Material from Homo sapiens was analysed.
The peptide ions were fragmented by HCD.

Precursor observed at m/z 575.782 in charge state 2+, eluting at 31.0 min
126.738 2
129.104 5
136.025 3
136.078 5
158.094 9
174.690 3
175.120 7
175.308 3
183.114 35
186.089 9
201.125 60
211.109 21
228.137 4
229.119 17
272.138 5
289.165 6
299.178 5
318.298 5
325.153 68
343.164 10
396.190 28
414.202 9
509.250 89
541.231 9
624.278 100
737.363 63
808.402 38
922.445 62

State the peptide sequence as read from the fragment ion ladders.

In neutral form, the 2+ precursor at m/z 575.782 has a mass of 1149.549 Da.

y ions, from the C-terminus, starting at water plus a proton (19.018):
y1 175.120: +156.102 = R
y2 289.165: +114.045 = N
y4 509.250: +220.085 = tentatively G + Y, order unknown
y5 624.278: +115.028 = D
y6 737.363: +113.085 = L/I
y7 808.402: +71.039 = A
y8 922.445: +114.043 = N
Mass difference, last y ion to MH+: 228.11 = tentatively D + L/I, or E + V, or M + P, order unknown

b series, N-terminal residue first, counted from a proton (1.007):
b2 229.119: +228.112 = tentatively D + L/I, or E + V, or M + P, order unknown
b3 343.164: +114.045 = N
b4 414.202: +71.038 = A

Together the steps give <gap 228.112>NALD<gap 220.085>NR, with each open stretch written as its mass. Each L may be isoleucine.

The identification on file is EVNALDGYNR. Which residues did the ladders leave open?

- EV: calculated 228.111, observed 228.112
- GY: calculated 220.085, observed 220.085
The whole peptide comes to 1149.541 Da, against 1149.549 measured.

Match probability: 0.99
Assigned peaks: 136.078 imm. Y | 158.094 y1-NH3 | 175.120 y1 | 186.089 internal-NA | 201.125 a2 | 211.109 b2-H2O | 229.119 b2 | 272.138 y2-NH3 | 289.165 y2 | 325.153 b3-H2O | 343.164 b3 | 396.190 b4-H2O | 414.202 b4 | 509.250 y4 | 624.278 y5 | 737.363 y6 | 808.402 y7 | 922.445 y8